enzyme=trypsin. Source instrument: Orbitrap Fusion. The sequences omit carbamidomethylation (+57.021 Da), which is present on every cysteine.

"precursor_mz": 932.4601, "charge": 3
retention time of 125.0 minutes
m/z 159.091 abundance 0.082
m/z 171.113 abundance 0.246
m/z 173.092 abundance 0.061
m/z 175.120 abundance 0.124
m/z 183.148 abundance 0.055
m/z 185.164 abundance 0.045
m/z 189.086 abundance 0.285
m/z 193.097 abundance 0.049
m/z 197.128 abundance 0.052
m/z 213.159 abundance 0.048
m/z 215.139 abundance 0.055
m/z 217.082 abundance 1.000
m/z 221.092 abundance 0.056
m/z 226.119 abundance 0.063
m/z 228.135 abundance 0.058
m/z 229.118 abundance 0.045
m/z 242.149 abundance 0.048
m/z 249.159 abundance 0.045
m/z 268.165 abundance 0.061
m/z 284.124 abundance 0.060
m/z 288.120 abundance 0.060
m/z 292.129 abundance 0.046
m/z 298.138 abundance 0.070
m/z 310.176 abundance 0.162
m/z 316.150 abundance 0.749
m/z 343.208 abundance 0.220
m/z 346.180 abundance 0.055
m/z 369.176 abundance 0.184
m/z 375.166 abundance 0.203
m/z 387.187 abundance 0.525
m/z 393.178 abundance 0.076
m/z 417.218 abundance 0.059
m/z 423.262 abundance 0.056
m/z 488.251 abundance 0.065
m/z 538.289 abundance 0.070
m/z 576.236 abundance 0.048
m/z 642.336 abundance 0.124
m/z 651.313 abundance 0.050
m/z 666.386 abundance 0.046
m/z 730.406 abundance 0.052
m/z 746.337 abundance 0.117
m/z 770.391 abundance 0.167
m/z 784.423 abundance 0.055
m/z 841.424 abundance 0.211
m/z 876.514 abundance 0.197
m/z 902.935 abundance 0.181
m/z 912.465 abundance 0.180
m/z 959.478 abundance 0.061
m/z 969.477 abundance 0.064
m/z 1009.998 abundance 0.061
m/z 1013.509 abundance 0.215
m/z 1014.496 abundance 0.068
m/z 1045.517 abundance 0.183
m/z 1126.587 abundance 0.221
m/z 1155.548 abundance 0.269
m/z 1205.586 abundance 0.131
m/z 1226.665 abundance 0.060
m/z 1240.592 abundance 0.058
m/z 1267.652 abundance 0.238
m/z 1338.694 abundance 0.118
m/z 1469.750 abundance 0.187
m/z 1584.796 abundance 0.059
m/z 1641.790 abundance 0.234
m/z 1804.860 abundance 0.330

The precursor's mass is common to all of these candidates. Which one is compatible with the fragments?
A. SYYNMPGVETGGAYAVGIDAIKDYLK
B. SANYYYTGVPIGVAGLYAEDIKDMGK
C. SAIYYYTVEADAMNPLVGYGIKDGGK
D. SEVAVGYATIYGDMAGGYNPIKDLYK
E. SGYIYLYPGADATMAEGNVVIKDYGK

D fits best.

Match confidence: high
Identified fragments: [(171.113, "internal VA"), (173.092, "internal AT"), (189.086, "a2"), (193.097, "internal GY-28"), (197.128, "internal TI-18"), (215.139, "internal TI"), (217.082, "b2"), (221.092, "internal GY"), (228.135, "internal AVG"), (229.118, "internal EV"), (292.129, "internal GYA"), (298.138, "b3-18"), (310.176, "y2"), (316.150, "b3"), (369.176, "b4-18"), (375.166, "internal YNP"), (387.187, "b4"), (393.178, "internal GYAT"), (423.262, "y3"), (488.251, "internal YNPI"), (538.289, "y4"), (666.386, "y5"), (876.514, "y7"), (902.935, "y16(2+)"), (959.478, "y17(2+)"), (1009.998, "y18(2+)"), (1045.517, "y19(2+)"), (1155.548, "y21(2+)"), (1240.592, "y23(2+)"), (1267.652, "y11"), (1338.694, "y12"), (1469.750, "y13"), (1584.796, "y14"), (1641.790, "y15"), (1804.860, "y16")]